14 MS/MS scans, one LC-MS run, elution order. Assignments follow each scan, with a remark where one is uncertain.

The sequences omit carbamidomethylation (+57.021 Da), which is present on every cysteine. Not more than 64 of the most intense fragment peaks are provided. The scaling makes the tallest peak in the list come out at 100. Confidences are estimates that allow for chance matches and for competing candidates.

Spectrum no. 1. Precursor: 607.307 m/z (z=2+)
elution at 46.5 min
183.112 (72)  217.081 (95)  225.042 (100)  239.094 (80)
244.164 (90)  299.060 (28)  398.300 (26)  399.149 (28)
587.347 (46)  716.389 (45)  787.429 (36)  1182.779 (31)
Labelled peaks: a2+ (183.112), int(TD) (217.081), y2+ (244.164), y4+ (587.347), y5+ (716.389), y6+ (787.429)
Suggested sequence: [Gln->pyro-Glu]-QVTDAETK[GG]PK
Conf.: 0.90
Alternative assignments: nothing close
Modified residues: cyclisation to pyroglutamate on the N-terminus and a diglycine remnant of ubiquitin on K8
Elemental formula: C51H84N14O20
Calculated monoisotopic mass: 1212.5986 Da
Observed mass: 1212.599 Da
Residues whose order the peaks leave open: Q1-D4, T7-K8, P9-K10

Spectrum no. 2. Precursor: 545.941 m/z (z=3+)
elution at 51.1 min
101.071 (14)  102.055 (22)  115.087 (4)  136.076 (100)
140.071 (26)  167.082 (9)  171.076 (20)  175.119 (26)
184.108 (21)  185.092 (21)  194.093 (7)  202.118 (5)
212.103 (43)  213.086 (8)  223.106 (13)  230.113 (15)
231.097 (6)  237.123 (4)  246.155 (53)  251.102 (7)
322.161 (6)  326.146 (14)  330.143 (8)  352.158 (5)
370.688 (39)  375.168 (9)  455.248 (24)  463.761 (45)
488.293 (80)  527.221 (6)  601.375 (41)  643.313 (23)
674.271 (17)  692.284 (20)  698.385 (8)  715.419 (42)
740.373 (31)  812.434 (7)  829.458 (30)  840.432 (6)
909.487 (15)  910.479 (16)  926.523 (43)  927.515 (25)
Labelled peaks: a1+ (101.071), E immonium (102.055), Y immonium (136.076), y1+ (175.119), a2+ (202.118), b2-H2O+ (212.103), b2-NH3+ (213.086), int(YS-CO) (223.106), b2+ (230.113), int(TE) (231.097), y2+ (246.155), int(YS) (251.102), int(PNN) (326.146), b3-H2O+ (375.168), y7-NH3++ (455.248), y7++ (463.761), y3+ (488.293), y4+ (601.375), b6-H2O+ (692.284), y5+ (715.419), y6-NH3+ (812.434), y6+ (829.458), y7-NH3+ (909.487)
Suggested sequence: QTYSTEPNNLK[GG]AR
Conf.: 0.99
Alternative assignments: nothing close
Modified residues: a diglycine remnant of ubiquitin on K11
Elemental formula: C68H110N22O25
Calculated monoisotopic mass: 1634.8012 Da
Observed mass: 1634.801 Da
Residues whose order the peaks leave open: Q1-T2, Y3-E6

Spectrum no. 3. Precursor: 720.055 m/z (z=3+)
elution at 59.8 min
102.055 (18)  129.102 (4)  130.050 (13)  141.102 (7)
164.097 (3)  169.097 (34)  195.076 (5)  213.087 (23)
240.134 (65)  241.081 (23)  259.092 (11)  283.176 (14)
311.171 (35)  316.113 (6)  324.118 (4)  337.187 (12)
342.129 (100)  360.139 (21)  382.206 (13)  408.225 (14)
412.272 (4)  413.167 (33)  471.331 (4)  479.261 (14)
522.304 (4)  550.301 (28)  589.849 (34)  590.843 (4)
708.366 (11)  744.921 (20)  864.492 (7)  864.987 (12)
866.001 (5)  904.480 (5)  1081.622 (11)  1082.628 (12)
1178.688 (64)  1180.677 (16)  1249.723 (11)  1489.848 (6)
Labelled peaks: a1+ (102.055), y1-H2O+ (129.102), b1+ (130.050), int(AP-CO) (141.102), int(AP) (169.097), int(APA) (240.134), b2-H2O+ (241.081), b2+ (259.092), int(APAA) (311.171), int(PAAP) (337.187), b3-H2O+ (342.129), b3+ (360.139), int(PAAPA) (408.225), b4-H2O+ (413.167), int(PAAPAA) (479.261), y10++ (589.849), y14++ (744.921), y17++ (864.492), y17++ M+1 (864.987), y9+ (1081.622), y9+ M+1 (1082.628), y10+ (1178.688), y11+ (1249.723)
Suggested sequence: [Acetyl]-SETAPAAPAAAPPAEKAPVK[GG]K
Conf.: 0.45
Alternative assignments: [Acetyl]-SETAPAAPAAAPPAEK[GG]APVKK, 0.40
Positional isomers that this scan does not fully resolve.
Observed mass: 2157.143 Da

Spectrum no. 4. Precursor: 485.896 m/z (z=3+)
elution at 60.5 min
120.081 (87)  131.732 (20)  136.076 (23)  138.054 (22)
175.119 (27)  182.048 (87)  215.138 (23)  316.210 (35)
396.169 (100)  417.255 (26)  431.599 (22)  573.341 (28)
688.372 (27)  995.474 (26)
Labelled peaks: F immonium (120.081), y1+ (175.119), a2+ (215.138), y2+ (417.255), y4+ (573.341), y5+ (688.372), y7+ (995.474)
Suggested sequence: LEAM[Oxidation]CFDGVK[GG]R
Conf.: 0.99
Alternative assignments: nothing close
Modified residues: oxidation on M4 and a diglycine remnant of ubiquitin on K10
Elemental formula: C60H98N18O20S2
Calculated monoisotopic mass: 1454.6646 Da
Observed mass: 1454.666 Da
Residues whose order the peaks leave open: L1-M4, C5-F6, G8-V9

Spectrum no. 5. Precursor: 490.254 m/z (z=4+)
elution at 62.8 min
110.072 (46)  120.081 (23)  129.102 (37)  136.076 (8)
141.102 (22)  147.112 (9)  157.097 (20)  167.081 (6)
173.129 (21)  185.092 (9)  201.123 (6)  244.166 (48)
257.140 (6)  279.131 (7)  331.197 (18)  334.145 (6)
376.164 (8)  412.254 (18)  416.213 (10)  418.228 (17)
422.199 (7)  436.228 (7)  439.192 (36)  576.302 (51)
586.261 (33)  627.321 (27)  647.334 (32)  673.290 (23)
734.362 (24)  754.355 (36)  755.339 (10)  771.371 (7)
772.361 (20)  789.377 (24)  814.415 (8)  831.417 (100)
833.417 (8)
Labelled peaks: H immonium (110.072), F immonium (120.081), y1-H2O+ (129.102), y1+ (147.112), y3-H2O++ (157.097), int(PS-H2O) (167.081), a2+ (173.129), int(PS) (185.092), b2+ (201.123), y2+ (244.166), y3+ (331.197), y9++ (416.213), y4+ (418.228), int(SDVH) (439.192), y6+ (576.302), y7+ (647.334), y8+ (734.362), b15++ (814.415), y9+ (831.417)
Suggested sequence: ISDVHFSVK[GG]PSASASSPK
Conf.: 0.99
Alternative assignments: nothing close
Modified residues: a diglycine remnant of ubiquitin on K9
Elemental formula: C85H136N24O29
Calculated monoisotopic mass: 1956.9905 Da
Observed mass: 1956.987 Da
Residues whose order the peaks leave open: I1-S2, D3-K9, S13-A14

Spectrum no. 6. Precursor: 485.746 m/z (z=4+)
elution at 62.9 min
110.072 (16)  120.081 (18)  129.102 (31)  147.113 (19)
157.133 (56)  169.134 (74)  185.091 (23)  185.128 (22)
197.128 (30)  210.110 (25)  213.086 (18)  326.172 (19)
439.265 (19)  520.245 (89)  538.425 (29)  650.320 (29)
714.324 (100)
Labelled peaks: H immonium (110.072), y1-H2O+ (129.102), y1+ (147.113), a2+ (157.133), int(PV-CO) (169.134), int(DP-CO) (185.091), b2+ (185.128), int(PV) (197.128), int(DP) (213.086), int(PVE) (326.172), y9++ (520.245), y6+ (714.324)
Suggested sequence: ALK[GG]M[Oxidation]IVDPVEPHGEM[Oxidation]K
Conf.: 0.90
Alternative assignments: nothing close
Modified residues: a diglycine remnant of ubiquitin on K3, oxidation on M4 and oxidation on M15
Elemental formula: C83H138N22O27S2
Calculated monoisotopic mass: 1938.9543 Da
Observed mass: 1938.955 Da
Residues whose order the peaks leave open: A1-L2, K3-D7, P8-E10, P11-M15

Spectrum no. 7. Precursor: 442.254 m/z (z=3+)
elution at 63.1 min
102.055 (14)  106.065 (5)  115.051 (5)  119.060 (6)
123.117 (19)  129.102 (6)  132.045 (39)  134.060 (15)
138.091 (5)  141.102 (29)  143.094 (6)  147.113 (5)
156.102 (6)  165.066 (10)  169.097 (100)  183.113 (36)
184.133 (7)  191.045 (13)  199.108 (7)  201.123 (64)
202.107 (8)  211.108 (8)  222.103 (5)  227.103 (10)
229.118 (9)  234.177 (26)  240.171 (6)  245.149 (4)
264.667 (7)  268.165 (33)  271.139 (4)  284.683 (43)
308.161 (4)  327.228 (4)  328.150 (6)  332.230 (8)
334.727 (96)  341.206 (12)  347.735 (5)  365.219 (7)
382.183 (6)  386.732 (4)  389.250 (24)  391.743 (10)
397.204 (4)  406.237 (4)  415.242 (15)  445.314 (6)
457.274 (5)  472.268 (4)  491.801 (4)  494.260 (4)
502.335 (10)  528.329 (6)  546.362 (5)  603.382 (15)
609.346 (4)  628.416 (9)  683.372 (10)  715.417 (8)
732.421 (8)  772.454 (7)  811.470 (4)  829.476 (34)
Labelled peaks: a1+ (102.055), y1-H2O+ (129.102), y1+ (147.113), a2+ (201.123), b2-H2O+ (211.108), b2+ (229.118), int(VPA) (268.165), b3-H2O+ (308.161), int(PET) (328.150), int(PAVP) (365.219), y2+ (389.250), b4+ (397.204), y6-H2O++ (406.237), y6++ (415.242), int(TLK[GG]) (457.274), int(PAVPE) (494.260), y3+ (502.335), y4+ (603.382), int(PETLK[GG]) (683.372), y5+ (732.421), y6-H2O+ (811.470), y6+ (829.476)
Suggested sequence: EVPAVPETLK[GG]K
Conf.: 0.98
Alternative assignments: nothing close
Modified residues: a diglycine remnant of ubiquitin on K10
Elemental formula: C59H101N15O19
Calculated monoisotopic mass: 1323.7398 Da
Observed mass: 1323.740 Da
Residues whose order the peaks leave open: E1-V2, P3-A4

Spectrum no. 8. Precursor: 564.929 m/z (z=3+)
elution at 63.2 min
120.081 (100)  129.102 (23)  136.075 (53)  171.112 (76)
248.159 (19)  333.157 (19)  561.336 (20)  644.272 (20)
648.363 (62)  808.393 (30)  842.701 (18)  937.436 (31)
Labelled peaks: F immonium (120.081), y1-H2O+ (129.102), Y immonium (136.075), b2+ (171.112), y2+ (248.159), int(GAFG) (333.157), y4+ (561.336), y10-NH3++ (644.272), y5+ (648.363), y6+ (808.393), y7+ (937.436)
Suggested sequence: IGAFGYM[Oxidation]ECSAK[GG]TK
Conf.: 0.90
Alternative assignments: nothing close
Modified residues: oxidation on M7 and a diglycine remnant of ubiquitin on K12
Elemental formula: C72H113N19O24S2
Calculated monoisotopic mass: 1691.7647 Da
Observed mass: 1691.765 Da
Residues whose order the peaks leave open: I1-G2, A3-M7, A11-K12, T13-K14

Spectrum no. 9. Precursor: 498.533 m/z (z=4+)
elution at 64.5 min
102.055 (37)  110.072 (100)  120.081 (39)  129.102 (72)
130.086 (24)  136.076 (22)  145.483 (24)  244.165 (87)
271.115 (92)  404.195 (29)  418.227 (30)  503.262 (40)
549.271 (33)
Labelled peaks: H immonium (110.072), b2-H2O++ (120.081), y1-H2O+ (129.102), y1-NH3+ (130.086), y2+ (244.165), b3+ (404.195), b4+ (503.262)
Suggested sequence: KQM[Oxidation]VIDVLHPGK[GG]ATVPK
Conf.: 0.55
Alternative assignments: another sequence or form, 0.45
Observed mass: 1990.103 Da

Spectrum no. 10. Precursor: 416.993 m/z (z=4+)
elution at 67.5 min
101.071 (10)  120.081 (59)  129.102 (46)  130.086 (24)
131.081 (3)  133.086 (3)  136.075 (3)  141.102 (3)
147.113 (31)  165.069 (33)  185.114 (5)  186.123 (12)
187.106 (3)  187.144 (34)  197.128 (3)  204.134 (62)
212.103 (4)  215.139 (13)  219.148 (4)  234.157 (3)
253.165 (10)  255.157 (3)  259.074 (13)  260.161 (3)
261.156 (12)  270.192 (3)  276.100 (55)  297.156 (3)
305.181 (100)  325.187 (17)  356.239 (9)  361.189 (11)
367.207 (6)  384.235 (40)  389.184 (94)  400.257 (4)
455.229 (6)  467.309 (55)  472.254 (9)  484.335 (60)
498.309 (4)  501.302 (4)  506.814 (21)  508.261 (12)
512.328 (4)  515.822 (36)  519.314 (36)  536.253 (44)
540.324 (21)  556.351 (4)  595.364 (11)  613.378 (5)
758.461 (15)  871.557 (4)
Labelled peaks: Q immonium (101.071), F immonium (120.081), y1-H2O+ (129.102), y1-NH3+ (130.086), y1+ (147.113), y2-H2O+ (186.123), y2-NH3+ (187.106), y2+ (204.134), b2-NH3+ (253.165), y5++ (260.161), b2+ (270.192), y3+ (305.181), a4+ (356.239), b4-NH3+ (367.207), b4+ (384.235), int(M[Oxidation]QI) (389.184), y4-H2O+ (400.257), y5-H2O+ (501.302), y5+ (519.314), int(M[Oxidation]QIF) (536.253)
Suggested sequence: LRGGM[Oxidation]QIFVKTLTGK
Conf.: 0.90
Alternative assignments: nothing close
Modified residues: oxidation on M5
Elemental formula: C74H129N21O20S
Calculated monoisotopic mass: 1663.9443 Da
Observed mass: 1663.943 Da
Residues whose order the peaks leave open: L1-R2, M5-K10, T11-L12

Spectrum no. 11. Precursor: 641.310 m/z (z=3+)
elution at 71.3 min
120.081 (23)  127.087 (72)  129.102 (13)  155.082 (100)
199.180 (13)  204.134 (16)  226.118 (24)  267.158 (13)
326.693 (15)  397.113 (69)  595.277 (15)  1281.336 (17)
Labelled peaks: F immonium (120.081), a2+ (127.087), y1-H2O+ (129.102), b2+ (155.082), y2+ (204.134), b3+ (226.118), y5+ (595.277)
Suggested sequence: GPAPGSK[GG]PVQFM[Oxidation]DFEGK
Conf.: 0.90
Alternative assignments: nothing close
Modified residues: a diglycine remnant of ubiquitin on K7 and oxidation on M12
Elemental formula: C85H128N22O27S
Calculated monoisotopic mass: 1920.9040 Da
Observed mass: 1920.908 Da
Residues whose order the peaks leave open: G1-P2, P4-M12, D13-E15, G16-K17

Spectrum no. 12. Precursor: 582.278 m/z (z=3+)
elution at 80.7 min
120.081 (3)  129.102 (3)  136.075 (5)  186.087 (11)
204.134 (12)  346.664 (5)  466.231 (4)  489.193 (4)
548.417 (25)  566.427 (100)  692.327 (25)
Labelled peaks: F immonium (120.081), y1-H2O+ (129.102), Y immonium (136.075), b2+ (186.087), y2+ (204.134), y6++ (346.664), y4+ (466.231), y6+ (692.327)
Suggested sequence: ANEYSFK[GG]VPEFDGK
Conf.: 0.90
Alternative assignments: nothing close
Modified residues: a diglycine remnant of ubiquitin on K7
Elemental formula: C79H113N19O26
Calculated monoisotopic mass: 1743.8104 Da
Observed mass: 1743.812 Da
Residues whose order the peaks leave open: A1-N2, E3-V8, P9-E10, F11-D12, G13-K14

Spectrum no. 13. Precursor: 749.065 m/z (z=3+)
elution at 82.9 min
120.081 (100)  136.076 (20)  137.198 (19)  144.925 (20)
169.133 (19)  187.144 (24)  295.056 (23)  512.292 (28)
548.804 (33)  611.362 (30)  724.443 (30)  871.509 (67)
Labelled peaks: F immonium (120.081), Y immonium (136.076), b4+ (512.292), b5+ (611.362), b6+ (724.443), b7+ (871.509)
Suggested sequence: RLNQVIFPVSYNDK[GG]FYK
Conf.: 0.85
Alternative assignments: RLNQVIFPVSYNDKFYK[GG], 0.05
Positional isomers that this scan does not fully resolve.
Modified residues: a diglycine remnant of ubiquitin on K14
Elemental formula: C105H157N27O28
Calculated monoisotopic mass: 2244.1691 Da
Observed mass: 2244.173 Da
Residues whose order the peaks leave open: R1-Q4, P8-K17

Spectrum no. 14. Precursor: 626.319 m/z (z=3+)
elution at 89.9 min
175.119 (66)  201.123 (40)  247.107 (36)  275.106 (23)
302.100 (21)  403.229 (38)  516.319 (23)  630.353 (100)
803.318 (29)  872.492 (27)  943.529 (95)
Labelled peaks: y1+ (175.119), int(DDA) (302.100), y3+ (403.229), y4+ (516.319), y5+ (630.353), b7-H2O+ (803.318), y6+ (872.492), y7+ (943.529)
Suggested sequence: QYDIDDAIAK[GG]NLIDR
Conf.: 0.90
Alternative assignments: nothing close
Modified residues: a diglycine remnant of ubiquitin on K10
Elemental formula: C80H129N23O29
Calculated monoisotopic mass: 1875.9327 Da
Observed mass: 1875.935 Da
Residues whose order the peaks leave open: Q1-I8, I13-D14

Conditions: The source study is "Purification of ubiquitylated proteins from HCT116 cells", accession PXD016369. The sample derives from Homo sapiens. The study asks which proteins become ubiquitylated when human colon carcinoma cells are exposed to hyperosmotic stress. HCT116 cells were treated with 0.2 M sucrose for 0, 15 or 30 min in two biological replicate experiments, and di-Gly (ubiquitin remnant) peptides were profiled label-free. Recorded for this sample: strain: HCT116; material: cells; health: colon carcinoma; treatment: untreated; dose: 0 M; time: 0 min; extract: di-Gly peptide enrichment of TUBE-captured ubiquitylated proteins. Enzyme used for proteolysis: trypsin. The data come from Q Exactive.